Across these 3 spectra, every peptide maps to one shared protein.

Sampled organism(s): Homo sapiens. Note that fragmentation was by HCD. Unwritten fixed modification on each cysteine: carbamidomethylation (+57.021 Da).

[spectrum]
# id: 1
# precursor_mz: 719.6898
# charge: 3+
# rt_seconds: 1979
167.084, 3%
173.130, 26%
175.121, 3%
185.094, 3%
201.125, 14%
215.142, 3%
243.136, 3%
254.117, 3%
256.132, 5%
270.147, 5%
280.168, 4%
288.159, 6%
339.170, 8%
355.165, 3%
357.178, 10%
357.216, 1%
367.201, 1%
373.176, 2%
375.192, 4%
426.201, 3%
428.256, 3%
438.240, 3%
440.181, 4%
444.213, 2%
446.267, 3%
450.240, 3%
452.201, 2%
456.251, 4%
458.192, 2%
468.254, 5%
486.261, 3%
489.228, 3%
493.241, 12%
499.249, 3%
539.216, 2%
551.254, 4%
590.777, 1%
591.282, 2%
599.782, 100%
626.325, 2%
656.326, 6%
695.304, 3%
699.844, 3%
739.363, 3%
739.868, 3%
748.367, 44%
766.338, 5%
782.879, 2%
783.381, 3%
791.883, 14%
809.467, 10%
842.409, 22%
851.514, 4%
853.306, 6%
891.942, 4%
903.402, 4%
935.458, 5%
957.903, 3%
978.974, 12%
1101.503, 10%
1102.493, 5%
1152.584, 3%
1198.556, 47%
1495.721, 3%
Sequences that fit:
  SLSSVTSPSLPPTHASDSGSSR (confidence 99%)
Identified fragments: 167.084 [internal SP-H2O] | 173.130 [a2] | 175.121 [y1] | 185.094 [internal SP] | 201.125 [b2] | 270.147 [b3-H2O] | 288.159 [b3] | 357.178 [b4-H2O] | 373.176 [internal TSPS] | 375.192 [b4] | 452.201 [y9^2+] | 456.251 [b5-H2O] | 493.241 [y5] | 551.254 [y11^2+] | 590.777 [y12-H2O^2+] | 599.782 [y12^2+] | 656.326 [y13^2+] | 695.304 [y7] | 699.844 [y14^2+] | 739.363 [y15-H2O^2+] | 739.868 [y15-H2O^2+ 13C] | 748.367 [y15^2+] | 766.338 [y8] | 782.879 [y16-H2O^2+] | 783.381 [y16-H2O^2+ 13C] | 791.883 [y16^2+] | 842.409 [y17^2+] | 891.942 [y18^2+] | 903.402 [y9] | 935.458 [y19^2+] | 978.974 [y20^2+] | 1101.503 [y11] | 1198.556 [y12] | 1495.721 [y15]

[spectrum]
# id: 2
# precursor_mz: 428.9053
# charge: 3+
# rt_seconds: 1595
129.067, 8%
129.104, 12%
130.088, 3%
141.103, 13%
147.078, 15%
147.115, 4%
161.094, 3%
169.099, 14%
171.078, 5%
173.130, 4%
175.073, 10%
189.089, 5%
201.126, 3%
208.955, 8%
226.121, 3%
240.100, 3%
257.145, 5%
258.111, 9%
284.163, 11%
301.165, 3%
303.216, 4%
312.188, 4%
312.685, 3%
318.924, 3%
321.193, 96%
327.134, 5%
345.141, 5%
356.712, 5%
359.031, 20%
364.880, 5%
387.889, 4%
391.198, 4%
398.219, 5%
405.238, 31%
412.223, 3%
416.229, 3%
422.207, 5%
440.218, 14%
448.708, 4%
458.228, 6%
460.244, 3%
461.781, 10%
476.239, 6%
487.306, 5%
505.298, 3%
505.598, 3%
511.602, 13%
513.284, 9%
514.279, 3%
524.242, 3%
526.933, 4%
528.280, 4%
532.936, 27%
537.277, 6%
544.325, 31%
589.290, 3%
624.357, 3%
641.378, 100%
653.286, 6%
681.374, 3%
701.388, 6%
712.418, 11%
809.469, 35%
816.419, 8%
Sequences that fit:
  SSTSLPAPGSRPK (confidence 98%)
Identified fragments: 129.104 [y1-H2O] | 130.088 [y1-NH3] | 141.103 [internal PA-CO] | 147.078 [a2] | 147.115 [y1] | 161.094 [internal ST-CO] | 169.099 [internal PA] | 171.078 [internal ST-H2O] | 173.130 [internal SL-CO] | 175.073 [b2] | 189.089 [internal ST] | 201.126 [internal SL] | 226.121 [internal APG] | 258.111 [b3-H2O] | 301.165 [internal GSR] | 312.188 [y6-H2O^2+] | 321.193 [y6^2+] | 345.141 [b4-H2O] | 356.712 [y7^2+] | 398.219 [internal PGSR] | 405.238 [y8^2+] | 458.228 [b5-H2O] | 461.781 [y9^2+] | 476.239 [b5] | 487.306 [y4] | 505.298 [y10^2+] | 544.325 [y5] | 624.357 [y6-NH3] | 641.378 [y6] | 712.418 [y7] | 809.469 [y8]

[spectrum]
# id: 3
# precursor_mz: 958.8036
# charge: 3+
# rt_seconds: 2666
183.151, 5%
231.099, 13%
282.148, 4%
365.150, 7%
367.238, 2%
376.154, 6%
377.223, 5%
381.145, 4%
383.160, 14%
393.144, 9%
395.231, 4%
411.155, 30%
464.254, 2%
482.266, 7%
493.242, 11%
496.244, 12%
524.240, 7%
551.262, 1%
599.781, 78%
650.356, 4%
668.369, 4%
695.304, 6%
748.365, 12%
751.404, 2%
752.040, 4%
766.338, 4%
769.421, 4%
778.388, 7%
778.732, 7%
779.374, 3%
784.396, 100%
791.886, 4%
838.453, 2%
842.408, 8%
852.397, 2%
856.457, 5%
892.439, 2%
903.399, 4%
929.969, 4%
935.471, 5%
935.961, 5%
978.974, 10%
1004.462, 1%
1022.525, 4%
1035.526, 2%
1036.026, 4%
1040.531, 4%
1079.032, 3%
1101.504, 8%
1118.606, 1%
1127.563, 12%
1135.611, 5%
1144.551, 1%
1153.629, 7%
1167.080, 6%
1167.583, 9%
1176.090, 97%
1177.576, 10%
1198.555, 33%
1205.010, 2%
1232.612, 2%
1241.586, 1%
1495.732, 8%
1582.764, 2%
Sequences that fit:
  [Gln->pyro-Glu]-QDSPLPPSLSSVTSPSLPPTHASDSGSSR (confidence 99%)
Identified fragments: 282.148 [internal PPS] | 383.160 [a4] | 393.144 [b4-H2O] | 395.231 [internal SPLP] | 411.155 [b4] | 482.266 [internal PPSLS] | 493.242 [y5] | 496.244 [a5] | 524.240 [b5] | 551.262 [y11^2+] | 599.781 [y12^2+] | 695.304 [y7] | 748.365 [y15^2+] | 766.338 [y8] | 791.886 [y16^2+] | 842.408 [y17^2+] | 903.399 [y9] | 935.471 [y19^2+] | 978.974 [y20^2+] | 1035.526 [y21^2+] | 1036.026 [y21^2+ 13C] | 1079.032 [y22^2+] | 1101.504 [y11] | 1127.563 [y23^2+] | 1167.080 [y24-H2O^2+] | 1167.583 [y24-NH3^2+] | 1176.090 [y24^2+] | 1198.555 [y12] | 1495.732 [y15] | 1582.764 [y16]

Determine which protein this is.
Toll/interleukin-1 receptor domain-containing adapter protein (TIRAP, P58753).

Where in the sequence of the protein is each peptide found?
SSTSLPAPGSRPK (3-15), QDSPLPPSLSSVTSPSLPPTHASDSGSSR (53-81), SLSSVTSPSLPPTHASDSGSSR (60-81).

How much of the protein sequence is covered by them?
42 of 221 residues, which is 19%.